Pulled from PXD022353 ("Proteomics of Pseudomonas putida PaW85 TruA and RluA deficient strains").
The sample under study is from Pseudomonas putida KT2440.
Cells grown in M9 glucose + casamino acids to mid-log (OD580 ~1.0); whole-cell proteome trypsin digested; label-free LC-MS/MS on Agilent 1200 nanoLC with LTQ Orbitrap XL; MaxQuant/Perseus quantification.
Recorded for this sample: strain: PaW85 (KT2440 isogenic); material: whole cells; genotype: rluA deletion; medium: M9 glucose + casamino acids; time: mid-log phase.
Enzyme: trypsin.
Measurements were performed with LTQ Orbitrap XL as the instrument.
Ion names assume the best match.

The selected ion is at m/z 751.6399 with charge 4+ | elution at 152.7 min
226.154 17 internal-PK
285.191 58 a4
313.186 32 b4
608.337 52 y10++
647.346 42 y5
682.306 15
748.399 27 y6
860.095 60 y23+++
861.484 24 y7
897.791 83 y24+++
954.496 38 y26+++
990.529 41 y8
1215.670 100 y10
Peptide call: AAGLLNEQHAGHSFGANIPKEITPEFVR (0.90)
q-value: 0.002; From protein: Phosphomethylpyrimidine synthase (thiC, Q88DA5); Residues: 170-197; Protein's organism: Pseudomonas putida